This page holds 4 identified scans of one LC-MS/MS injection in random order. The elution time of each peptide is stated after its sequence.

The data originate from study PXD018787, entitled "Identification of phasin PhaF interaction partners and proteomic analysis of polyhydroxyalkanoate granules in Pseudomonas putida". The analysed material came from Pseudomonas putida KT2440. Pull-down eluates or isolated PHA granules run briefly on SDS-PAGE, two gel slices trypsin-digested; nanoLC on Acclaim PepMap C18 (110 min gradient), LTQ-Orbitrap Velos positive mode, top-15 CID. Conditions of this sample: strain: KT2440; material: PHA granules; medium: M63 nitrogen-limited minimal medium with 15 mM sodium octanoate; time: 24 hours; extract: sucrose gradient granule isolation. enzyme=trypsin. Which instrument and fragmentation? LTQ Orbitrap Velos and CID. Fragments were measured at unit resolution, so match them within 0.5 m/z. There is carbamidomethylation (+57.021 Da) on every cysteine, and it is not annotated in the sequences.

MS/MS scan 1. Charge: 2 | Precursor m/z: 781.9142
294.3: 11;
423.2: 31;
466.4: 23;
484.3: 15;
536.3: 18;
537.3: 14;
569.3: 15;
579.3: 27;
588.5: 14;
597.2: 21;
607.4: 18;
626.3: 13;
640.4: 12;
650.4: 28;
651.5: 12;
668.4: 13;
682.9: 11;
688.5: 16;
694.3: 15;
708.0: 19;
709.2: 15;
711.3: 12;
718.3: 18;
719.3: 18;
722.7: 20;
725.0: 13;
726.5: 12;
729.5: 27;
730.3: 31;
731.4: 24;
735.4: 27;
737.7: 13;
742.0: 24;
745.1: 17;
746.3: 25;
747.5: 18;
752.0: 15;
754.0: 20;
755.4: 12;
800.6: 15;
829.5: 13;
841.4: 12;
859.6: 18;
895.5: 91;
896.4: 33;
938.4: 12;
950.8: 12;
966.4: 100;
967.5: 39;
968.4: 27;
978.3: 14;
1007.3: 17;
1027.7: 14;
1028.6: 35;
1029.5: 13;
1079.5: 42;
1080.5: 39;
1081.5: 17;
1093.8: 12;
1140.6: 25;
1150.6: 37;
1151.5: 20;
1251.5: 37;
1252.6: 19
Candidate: TPLTALACQALFEK
Match probability: 99%
Fragment ions: 423.2 is y3, 536.3 is y4, 607.4 is y5, 735.4 is y6, 895.5 is y7, 966.4 is y8, 1079.5 is y9, 1150.6 is y10, 1251.5 is y11, 626.3 is y11^2, 682.9 is y12^2, 484.3 is b5, 597.2 is b6, 668.4 is b7, 1140.6 is b11, 718.3 is y6-NH3, 579.3 is b6-H2O, 650.4 is b7-H2O, 569.3 is a6, 640.4 is a7, 651.5 is b7-H2O iso1, 896.4 is y7 iso1, 967.5 is y8 iso1, 1151.5 is y10 iso1, 1252.6 is y11 iso1
Retention time: 60.8 min

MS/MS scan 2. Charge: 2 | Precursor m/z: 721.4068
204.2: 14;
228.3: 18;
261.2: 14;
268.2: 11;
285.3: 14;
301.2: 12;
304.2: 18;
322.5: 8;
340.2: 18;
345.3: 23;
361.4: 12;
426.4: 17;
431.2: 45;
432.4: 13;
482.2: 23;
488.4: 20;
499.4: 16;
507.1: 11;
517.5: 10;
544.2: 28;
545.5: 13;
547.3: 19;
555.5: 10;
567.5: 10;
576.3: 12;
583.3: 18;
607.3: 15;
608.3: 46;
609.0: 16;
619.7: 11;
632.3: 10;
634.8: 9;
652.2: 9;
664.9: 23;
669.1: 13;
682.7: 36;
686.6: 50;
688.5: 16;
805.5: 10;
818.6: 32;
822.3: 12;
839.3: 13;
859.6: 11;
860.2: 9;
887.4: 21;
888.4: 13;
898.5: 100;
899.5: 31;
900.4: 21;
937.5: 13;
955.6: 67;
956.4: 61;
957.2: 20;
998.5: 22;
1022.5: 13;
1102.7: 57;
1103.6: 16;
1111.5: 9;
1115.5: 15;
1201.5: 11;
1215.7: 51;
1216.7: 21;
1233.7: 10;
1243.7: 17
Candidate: LILFGPFATFSTK
Match probability: 99%
Fragment ions: 482.2 is y4, 583.3 is y5, 898.5 is y8, 955.6 is y9, 1102.7 is y10, 1215.7 is y11, 608.3 is y11^2, 664.9 is y12^2, 340.2 is b3, 544.2 is b5, 859.6 is b8, 937.5 is y9-H2O, 899.5 is y8 iso1, 1103.6 is y10 iso1, 1216.7 is y11 iso1
Retention time: 70.6 min

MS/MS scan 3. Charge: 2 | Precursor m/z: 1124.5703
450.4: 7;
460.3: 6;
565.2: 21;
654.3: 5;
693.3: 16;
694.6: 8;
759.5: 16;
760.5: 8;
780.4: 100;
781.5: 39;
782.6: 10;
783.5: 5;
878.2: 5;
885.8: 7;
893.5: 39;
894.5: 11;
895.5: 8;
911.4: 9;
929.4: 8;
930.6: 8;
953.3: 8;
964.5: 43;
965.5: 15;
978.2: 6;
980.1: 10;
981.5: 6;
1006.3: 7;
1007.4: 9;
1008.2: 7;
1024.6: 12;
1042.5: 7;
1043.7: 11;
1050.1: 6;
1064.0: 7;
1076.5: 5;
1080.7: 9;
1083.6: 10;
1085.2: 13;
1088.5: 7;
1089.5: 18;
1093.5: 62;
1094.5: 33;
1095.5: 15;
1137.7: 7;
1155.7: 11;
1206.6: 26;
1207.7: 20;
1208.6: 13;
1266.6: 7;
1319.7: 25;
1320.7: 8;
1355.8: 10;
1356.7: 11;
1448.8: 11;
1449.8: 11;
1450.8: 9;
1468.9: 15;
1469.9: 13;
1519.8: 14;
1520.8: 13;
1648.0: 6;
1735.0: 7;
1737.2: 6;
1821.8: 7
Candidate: EALLSSQAELIEAISQDFAGR
Match probability: 99%
Fragment ions: 450.4 is y4, 565.2 is y5, 693.3 is y6, 780.4 is y7, 893.5 is y8, 964.5 is y9, 1093.5 is y10, 1206.6 is y11, 1319.7 is y12, 1448.8 is y13, 1519.8 is y14, 1648.0 is y15, 1735.0 is y16, 1821.8 is y17, 929.4 is b9, 1042.5 is b10, 1155.7 is b11, 1355.8 is b13, 1468.9 is b14, 1076.5 is y10-NH3, 1137.7 is b11-H2O, 1266.6 is b12-H2O, 911.4 is b9-H2O or y17^2, 1024.6 is b10-H2O or y19^2, 781.5 is y7 iso1, 894.5 is y8 iso1, 965.5 is y9 iso1, 1094.5 is y10 iso1, 1207.7 is y11 iso1, 1320.7 is y12 iso1, 1356.7 is b13 iso1, 1449.8 is y13 iso1, 1469.9 is b14 iso1, 1520.8 is y14 iso1
Retention time: 77.7 min

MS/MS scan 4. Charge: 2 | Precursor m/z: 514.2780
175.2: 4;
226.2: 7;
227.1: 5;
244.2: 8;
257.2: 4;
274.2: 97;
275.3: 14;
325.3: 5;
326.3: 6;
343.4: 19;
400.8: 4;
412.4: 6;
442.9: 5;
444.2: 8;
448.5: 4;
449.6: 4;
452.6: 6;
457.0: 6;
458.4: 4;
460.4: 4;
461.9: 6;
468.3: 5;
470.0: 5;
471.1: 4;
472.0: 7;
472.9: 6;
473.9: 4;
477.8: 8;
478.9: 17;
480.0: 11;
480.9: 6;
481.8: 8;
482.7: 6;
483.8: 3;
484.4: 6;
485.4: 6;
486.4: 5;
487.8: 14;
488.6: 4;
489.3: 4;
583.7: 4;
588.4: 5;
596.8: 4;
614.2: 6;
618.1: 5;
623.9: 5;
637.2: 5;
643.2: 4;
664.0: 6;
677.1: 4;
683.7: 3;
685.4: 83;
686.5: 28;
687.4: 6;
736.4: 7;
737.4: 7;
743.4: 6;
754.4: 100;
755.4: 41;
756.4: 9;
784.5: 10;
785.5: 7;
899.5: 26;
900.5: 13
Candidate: KDVPQADVR
Match probability: 99%
Fragment ions: 175.2 is y1, 274.2 is y2, 460.4 is y4, 588.4 is y5, 685.4 is y6, 784.5 is y7, 899.5 is y8, 244.2 is b2, 754.4 is b7, 257.2 is y2-NH3, 226.2 is b2-H2O, 325.3 is b3-H2O, 326.3 is b3-NH3, 736.4 is b7-H2O, 343.4 is b3 or y6^2, 686.5 is y6 iso1, 755.4 is b7 iso1, 785.5 is y7 iso1, 900.5 is y8 iso1
Retention time: 20.1 min